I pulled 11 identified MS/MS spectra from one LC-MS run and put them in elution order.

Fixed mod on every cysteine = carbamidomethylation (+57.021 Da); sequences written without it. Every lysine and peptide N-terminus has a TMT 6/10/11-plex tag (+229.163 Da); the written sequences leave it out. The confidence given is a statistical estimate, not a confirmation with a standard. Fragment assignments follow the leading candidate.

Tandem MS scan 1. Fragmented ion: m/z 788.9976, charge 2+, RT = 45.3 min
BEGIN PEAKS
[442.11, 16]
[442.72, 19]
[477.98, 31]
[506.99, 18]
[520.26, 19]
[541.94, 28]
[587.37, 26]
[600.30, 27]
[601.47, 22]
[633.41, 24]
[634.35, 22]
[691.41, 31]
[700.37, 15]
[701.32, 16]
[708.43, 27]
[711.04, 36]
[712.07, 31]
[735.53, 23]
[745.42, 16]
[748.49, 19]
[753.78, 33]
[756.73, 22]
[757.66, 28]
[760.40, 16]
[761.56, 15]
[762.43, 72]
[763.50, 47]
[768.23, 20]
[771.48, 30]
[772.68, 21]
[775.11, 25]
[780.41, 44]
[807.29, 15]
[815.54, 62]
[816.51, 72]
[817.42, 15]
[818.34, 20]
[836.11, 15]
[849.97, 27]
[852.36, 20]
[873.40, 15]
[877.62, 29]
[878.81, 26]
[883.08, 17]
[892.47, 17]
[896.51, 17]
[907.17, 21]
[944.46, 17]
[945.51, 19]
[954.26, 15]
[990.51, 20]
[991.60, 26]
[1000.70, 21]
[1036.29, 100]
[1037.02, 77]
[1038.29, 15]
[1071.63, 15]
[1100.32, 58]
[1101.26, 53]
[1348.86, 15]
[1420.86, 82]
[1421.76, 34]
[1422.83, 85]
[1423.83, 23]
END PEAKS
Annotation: 520.26 (y3) | 587.37 (b1) | 633.41 (y4) | 700.37 (b2) | 745.42 (y5-NH3) | 762.43 (y5) | 780.41 (precursor-H2O++) | 815.54 (b3) | 877.62 (y6) | 944.46 (b4) | 990.51 (y7)
What it could be:
#1 KLDELGSK: very likely
Elemental formula: C62[13C]12H128N13[15N]3O20 | Error: +0.1 ppm

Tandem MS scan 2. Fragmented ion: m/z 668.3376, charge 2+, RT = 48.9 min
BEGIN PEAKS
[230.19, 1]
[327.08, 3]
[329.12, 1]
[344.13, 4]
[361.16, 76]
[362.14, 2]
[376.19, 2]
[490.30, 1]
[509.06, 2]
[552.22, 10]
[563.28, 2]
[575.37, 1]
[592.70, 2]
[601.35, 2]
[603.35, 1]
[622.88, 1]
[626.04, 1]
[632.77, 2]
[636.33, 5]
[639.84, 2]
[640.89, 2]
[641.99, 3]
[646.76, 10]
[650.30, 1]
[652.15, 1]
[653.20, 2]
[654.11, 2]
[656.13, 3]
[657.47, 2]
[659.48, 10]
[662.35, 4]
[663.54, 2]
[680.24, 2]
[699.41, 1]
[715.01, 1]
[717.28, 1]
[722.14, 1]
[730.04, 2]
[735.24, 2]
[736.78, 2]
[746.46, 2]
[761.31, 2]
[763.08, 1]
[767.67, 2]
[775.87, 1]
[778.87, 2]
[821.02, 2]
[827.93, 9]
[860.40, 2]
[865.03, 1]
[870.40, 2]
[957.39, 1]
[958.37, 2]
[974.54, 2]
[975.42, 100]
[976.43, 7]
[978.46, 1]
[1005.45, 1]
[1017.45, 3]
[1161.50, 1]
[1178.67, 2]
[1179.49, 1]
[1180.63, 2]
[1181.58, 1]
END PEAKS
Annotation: 344.13 (y2-NH3) | 361.16 (y2) | 362.14 (y2 isotope) | 601.35 (b4) | 659.48 (precursor-H2O++) | 761.31 (b5) | 860.40 (b6) | 975.42 (b7) | 976.43 (b7 isotope)
What it could be:
#1 TNGVCVDWR: near certain
Elemental formula: C54[13C]4H91N16[15N]O17S | Error: +0.2 ppm

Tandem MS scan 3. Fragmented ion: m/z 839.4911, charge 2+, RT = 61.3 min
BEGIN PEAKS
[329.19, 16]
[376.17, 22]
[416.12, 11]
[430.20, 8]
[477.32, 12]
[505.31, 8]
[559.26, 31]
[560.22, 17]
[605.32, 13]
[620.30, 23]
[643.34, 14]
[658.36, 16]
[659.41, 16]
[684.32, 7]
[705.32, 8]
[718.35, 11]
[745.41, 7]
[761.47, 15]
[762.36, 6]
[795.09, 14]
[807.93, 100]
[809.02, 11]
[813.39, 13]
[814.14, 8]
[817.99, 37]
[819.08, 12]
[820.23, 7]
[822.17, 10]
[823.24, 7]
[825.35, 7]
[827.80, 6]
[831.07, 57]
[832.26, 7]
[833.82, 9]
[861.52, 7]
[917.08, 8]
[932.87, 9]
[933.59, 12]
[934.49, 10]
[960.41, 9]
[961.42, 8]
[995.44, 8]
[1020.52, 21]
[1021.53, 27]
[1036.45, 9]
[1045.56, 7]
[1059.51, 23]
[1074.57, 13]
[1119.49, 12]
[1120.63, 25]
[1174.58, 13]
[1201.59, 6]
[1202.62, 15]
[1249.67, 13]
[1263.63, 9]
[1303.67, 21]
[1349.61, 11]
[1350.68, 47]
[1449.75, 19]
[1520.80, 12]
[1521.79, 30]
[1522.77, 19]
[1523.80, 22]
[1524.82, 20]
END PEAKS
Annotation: 329.19 (b1) | 376.17 (y1) | 430.20 (b2) | 477.32 (y2) | 559.26 (b3) | 605.32 (y3) | 658.36 (b4) | 718.35 (y4) | 745.41 (b5) | 933.59 (y6) | 960.41 (b7) | 1020.52 (y7) | 1045.56 (a8) | 1119.49 (y8) | 1201.59 (b9) | 1349.61 (y10)
What it could be:
#1 VTEVSNTLQTK: near certain
Elemental formula: C67[13C]8H130N16[15N]2O24 | Error: -2.3 ppm

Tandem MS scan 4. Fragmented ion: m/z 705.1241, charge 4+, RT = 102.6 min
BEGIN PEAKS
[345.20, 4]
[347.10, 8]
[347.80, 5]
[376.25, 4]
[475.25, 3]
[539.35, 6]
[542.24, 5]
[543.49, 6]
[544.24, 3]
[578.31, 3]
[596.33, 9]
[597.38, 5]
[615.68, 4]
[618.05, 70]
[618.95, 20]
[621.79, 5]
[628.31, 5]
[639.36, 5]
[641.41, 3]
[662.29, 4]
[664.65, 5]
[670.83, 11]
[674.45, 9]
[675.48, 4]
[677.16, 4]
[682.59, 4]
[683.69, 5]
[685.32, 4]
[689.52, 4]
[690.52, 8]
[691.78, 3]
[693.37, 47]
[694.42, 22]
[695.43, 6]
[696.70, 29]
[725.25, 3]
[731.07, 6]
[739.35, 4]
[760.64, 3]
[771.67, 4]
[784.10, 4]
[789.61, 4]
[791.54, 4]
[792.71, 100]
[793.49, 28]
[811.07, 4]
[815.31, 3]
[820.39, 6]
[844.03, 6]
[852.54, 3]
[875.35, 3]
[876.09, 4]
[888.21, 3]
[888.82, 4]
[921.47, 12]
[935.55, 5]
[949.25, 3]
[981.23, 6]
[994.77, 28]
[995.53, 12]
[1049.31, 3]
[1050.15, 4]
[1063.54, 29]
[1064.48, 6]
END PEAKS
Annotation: 345.20 (b1) | 347.10 (y4++) | 376.25 (y1) | 539.35 (y2) | 596.33 (y3) | 618.05 (y8++) | 685.32 (b4) | 693.37 (y4) | 694.42 (y4 isotope) | 792.71 (b12++) | 921.47 (b14++) | 994.77 (b15++) | 1063.54 (b16++)
What it could be:
#1 DIQVASNEILRDPCFHPGYK: near certain
Elemental formula: C120[13C]8H199N31[15N]2O36S | Error: -0.4 ppm

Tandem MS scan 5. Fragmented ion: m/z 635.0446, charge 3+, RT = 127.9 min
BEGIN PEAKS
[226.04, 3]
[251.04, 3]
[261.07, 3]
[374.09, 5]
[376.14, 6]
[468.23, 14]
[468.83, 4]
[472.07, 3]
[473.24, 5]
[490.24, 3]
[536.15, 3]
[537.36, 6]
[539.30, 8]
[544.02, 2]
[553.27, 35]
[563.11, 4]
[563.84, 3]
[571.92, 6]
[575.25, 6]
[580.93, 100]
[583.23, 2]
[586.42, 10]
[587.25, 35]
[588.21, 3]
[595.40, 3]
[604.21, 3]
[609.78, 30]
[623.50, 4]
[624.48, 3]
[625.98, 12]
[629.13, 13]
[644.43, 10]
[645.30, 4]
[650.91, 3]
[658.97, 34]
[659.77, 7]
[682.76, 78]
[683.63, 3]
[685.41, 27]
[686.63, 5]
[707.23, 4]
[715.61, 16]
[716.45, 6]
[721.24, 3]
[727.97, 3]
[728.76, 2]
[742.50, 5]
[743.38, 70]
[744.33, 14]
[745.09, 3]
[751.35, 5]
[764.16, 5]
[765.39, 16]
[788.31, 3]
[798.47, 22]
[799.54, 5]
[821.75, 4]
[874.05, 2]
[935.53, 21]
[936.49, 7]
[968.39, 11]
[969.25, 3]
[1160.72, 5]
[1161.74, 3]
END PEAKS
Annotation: 376.14 (y1) | 537.36 (y5++) | 587.25 (b3) | 629.13 (precursor-H2O+++) | 658.97 (y8++) | 715.61 (y9++)
What it could be:
#1 FPIEGGQKDPK: very likely
Elemental formula: C79[13C]12H146N17[15N]3O23 | Error: -3.3 ppm

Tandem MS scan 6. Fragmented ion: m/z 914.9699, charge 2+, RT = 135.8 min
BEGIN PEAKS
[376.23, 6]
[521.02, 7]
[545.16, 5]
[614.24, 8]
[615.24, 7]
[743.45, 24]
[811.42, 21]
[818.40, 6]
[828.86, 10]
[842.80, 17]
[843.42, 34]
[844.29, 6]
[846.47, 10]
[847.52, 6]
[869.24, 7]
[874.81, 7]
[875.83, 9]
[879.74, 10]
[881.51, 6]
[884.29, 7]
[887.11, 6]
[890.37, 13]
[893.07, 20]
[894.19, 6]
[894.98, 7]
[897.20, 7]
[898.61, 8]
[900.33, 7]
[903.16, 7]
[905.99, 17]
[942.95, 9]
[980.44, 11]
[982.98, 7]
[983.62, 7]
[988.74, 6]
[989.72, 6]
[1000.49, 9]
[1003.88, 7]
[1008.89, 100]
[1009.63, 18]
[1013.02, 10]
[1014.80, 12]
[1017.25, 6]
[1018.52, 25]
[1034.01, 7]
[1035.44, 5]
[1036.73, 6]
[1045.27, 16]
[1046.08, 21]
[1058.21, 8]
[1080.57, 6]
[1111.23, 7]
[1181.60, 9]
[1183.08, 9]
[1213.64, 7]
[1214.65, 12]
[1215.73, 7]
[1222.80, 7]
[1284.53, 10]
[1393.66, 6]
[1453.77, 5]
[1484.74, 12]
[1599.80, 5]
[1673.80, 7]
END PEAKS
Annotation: 811.42 (y6) | 818.40 (a6) | 846.47 (b6) | 847.52 (b6 isotope) | 905.99 (precursor-H2O++) | 1000.49 (b8-H2O) | 1018.52 (b8) | 1181.60 (b9) | 1284.53 (y11) | 1393.66 (b11) | 1484.74 (y13)
What it could be:
#1 DSLTSLGDYVLTCR: near certain
Elemental formula: C75[13C]4H130N19[15N]O27S | Error: +0.7 ppm

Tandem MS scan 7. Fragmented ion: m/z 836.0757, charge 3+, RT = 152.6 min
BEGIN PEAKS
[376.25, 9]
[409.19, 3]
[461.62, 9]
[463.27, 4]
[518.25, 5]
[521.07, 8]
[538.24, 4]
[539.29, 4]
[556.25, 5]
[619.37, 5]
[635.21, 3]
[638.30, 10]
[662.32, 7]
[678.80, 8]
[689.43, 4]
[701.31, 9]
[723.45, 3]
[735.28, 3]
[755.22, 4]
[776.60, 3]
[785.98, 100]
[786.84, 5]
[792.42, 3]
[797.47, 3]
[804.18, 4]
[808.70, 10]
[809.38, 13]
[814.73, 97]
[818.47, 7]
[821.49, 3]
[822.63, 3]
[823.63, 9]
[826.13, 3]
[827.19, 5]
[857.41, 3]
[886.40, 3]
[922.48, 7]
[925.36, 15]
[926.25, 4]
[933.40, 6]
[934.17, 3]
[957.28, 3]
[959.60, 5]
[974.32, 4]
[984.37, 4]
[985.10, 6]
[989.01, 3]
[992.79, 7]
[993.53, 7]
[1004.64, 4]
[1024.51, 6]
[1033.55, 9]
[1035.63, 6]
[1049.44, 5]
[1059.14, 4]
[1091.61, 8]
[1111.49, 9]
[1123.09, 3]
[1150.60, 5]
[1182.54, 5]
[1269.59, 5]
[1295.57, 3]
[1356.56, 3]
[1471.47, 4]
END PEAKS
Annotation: 409.19 (y3) | 461.62 (b6++) | 463.27 (y7++) | 538.24 (y4) | 556.25 (y9++) | 635.21 (y11++) | 662.32 (b4) | 678.80 (y12++) | 701.31 (y5) | 809.38 (b5) | 922.48 (b6) | 925.36 (y7) | 926.25 (y7 isotope) | 985.10 (b16++) | 1024.51 (y8) | 1035.63 (b7) | 1049.44 (b17++) | 1111.49 (y9) | 1123.09 (b18++) | 1150.60 (b8) | 1182.54 (y10) | 1269.59 (y11) | 1356.56 (y12)
What it could be:
#1 GDLM(ox)FLLDSSASVSHYEFSR: near certain
Elemental formula: C108[13C]4H169N26[15N]O36S | Error: +0.2 ppm

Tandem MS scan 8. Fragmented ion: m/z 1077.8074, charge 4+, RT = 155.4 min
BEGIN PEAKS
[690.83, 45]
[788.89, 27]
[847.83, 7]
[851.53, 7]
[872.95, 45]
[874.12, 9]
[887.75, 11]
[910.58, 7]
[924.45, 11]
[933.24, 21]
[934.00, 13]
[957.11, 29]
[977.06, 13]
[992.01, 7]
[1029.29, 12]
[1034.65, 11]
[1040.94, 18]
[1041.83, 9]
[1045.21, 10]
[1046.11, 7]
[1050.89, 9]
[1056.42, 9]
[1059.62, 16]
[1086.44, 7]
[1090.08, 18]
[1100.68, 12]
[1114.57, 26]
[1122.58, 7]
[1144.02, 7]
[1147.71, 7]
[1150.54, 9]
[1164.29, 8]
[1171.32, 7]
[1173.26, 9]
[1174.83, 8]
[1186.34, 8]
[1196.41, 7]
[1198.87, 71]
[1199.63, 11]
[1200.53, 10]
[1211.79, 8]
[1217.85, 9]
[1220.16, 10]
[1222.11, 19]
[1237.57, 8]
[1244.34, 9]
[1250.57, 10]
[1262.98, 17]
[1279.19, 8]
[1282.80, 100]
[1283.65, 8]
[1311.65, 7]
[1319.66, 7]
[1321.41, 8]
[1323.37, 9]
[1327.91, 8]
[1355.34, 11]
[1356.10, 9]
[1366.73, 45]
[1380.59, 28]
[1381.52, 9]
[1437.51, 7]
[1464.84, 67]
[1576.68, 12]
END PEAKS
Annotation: 690.83 (y10++) | 788.89 (b9++ or y12++) | 851.53 (y5) | 872.95 (y14++) | 957.11 (y16++) | 1040.94 (y18++) | 1114.57 (b16++) | 1196.41 (y8) | 1198.87 (b18++) | 1222.11 (y22++) | 1282.80 (b20++) | 1323.37 (y24++) | 1366.73 (y25++ or b22++) | 1380.59 (y10) | 1381.52 (y10 isotope) | 1464.84 (b24++) | 1576.68 (y12)
What it could be:
#1 KAEDLDFWLSTTPPPAPAPAPAPVPSTDECEDAK: very likely
Elemental formula: C185[13C]12H302N41[15N]3O61S | Error: +2.1 ppm

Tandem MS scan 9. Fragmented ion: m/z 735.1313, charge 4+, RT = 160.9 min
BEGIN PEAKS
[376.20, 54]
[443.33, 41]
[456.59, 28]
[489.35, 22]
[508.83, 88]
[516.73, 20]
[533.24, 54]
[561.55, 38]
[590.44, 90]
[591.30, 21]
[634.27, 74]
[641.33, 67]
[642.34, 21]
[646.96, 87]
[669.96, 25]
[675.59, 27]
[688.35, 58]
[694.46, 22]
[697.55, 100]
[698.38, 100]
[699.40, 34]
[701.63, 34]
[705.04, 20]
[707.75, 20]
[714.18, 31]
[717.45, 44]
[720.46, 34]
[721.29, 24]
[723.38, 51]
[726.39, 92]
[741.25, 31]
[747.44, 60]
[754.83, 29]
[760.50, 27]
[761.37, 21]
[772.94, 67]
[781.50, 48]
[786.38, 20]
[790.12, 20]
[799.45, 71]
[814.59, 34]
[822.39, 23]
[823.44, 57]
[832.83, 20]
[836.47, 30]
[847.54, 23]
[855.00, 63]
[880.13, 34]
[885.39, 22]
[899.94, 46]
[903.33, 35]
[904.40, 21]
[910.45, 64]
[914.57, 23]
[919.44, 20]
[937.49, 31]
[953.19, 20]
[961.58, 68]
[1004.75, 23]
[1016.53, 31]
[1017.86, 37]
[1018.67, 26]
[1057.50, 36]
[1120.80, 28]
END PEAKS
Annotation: 641.33 (y6) | 642.34 (y6 isotope) | 698.38 (y7) | 699.40 (y7 isotope) | 717.45 (b5) | 772.94 (y15++) | 786.38 (b6-H2O) | 799.45 (y8) | 823.44 (y16++) | 855.00 (b14++) | 880.13 (y17++) | 885.39 (b7-H2O) | 903.33 (b7) | 904.40 (b7 isotope) | 961.58 (y18++) | 1004.75 (b17-H2O++) | 1016.53 (b8) | 1017.86 (y19++) | 1120.80 (b19++)
What it could be:
#1 QGAACSVLYLTSVETESLTGPQAVAR: very likely
Elemental formula: C123[13C]4H210N33[15N]O43S | Error: -5.3 ppm

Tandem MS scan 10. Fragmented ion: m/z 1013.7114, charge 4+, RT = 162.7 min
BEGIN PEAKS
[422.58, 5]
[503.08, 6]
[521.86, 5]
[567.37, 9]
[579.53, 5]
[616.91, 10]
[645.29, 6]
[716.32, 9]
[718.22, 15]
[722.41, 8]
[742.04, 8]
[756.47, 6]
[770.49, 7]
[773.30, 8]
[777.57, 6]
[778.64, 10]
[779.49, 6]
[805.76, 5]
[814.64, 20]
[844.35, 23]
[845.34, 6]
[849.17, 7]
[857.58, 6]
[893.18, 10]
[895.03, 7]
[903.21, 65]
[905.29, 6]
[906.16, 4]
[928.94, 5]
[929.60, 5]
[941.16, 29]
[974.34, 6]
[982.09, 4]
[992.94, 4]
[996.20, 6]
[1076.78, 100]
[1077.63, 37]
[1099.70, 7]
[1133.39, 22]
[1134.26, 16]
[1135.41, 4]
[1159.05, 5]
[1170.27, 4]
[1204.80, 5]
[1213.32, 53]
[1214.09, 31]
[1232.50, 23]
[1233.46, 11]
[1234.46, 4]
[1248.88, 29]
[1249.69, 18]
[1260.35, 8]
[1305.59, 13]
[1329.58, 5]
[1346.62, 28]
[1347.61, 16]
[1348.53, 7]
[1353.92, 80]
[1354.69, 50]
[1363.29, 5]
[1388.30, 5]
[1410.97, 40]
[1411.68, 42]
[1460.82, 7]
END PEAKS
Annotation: 567.37 (b9++) | 616.91 (b10++) | 645.29 (b4) | 716.32 (b5) | 718.22 (y21+++) | 742.04 (y14++) | 773.30 (b6) | 814.64 (b14++) | 844.35 (b7) | 845.34 (b7 isotope) | 893.18 (y17++) | 903.21 (y26+++) | 941.16 (y27+++) | 1076.78 (y21++) | 1133.39 (b9) | 1134.26 (b9 isotope) | 1170.27 (b21++) | 1213.32 (y23++) | 1232.50 (b10) | 1233.46 (b10 isotope) | 1248.88 (y24++) | 1305.59 (y25++) | 1329.58 (b11-NH3) | 1346.62 (b11) | 1347.61 (b11 isotope) | 1353.92 (y26++) | 1410.97 (y27++)
What it could be:
#1 GDQDAGACEVNPLACLPQAAACAPDLPAFSHGGFSHN: very likely
Elemental formula: C169[13C]4H260N49[15N]O57S3 | Error: -2.1 ppm

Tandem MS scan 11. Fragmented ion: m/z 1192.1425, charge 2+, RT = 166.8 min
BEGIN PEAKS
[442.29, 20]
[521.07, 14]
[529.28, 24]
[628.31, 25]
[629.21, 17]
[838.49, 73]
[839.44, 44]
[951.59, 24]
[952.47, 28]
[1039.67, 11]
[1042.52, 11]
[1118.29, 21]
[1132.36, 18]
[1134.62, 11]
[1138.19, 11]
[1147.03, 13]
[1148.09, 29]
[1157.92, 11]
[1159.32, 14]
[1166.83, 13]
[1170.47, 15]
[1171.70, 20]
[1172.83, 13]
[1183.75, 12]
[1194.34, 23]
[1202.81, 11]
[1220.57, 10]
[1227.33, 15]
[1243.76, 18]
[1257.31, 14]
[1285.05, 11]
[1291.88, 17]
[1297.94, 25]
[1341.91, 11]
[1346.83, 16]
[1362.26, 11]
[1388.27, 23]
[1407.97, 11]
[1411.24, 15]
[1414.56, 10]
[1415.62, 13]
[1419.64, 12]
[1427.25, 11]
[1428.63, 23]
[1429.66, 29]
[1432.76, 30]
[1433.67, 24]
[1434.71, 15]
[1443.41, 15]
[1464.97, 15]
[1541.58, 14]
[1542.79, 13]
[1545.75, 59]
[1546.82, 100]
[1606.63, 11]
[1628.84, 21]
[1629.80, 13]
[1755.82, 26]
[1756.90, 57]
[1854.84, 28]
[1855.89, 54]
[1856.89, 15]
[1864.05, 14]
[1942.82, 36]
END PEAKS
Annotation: 442.29 (b2) | 529.28 (b3) | 628.31 (y5) | 838.49 (y7) | 839.44 (y7 isotope) | 951.59 (y8) | 1042.52 (b8) | 1428.63 (y12) | 1432.76 (b11) | 1433.67 (b11 isotope) | 1545.75 (b12) | 1628.84 (y14) | 1629.80 (y14 isotope) | 1755.82 (b14) | 1854.84 (y16)
What it could be:
#1 VLSPESLSCTEIPIPLNER: near certain
Elemental formula: C101[13C]4H176N25[15N]O34S | Error: +1.5 ppm

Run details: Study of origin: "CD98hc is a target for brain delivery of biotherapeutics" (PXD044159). The sample comes from Homo sapiens. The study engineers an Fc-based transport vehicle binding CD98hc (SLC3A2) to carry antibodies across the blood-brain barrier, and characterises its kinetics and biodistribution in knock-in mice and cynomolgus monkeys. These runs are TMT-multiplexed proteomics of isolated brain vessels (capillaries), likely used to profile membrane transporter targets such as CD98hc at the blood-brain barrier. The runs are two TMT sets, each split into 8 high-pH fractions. The sample was digested using trypsin. Note that the data were acquired on Orbitrap Fusion with CID fragmentation. Fragment tolerance: 0.5 m/z.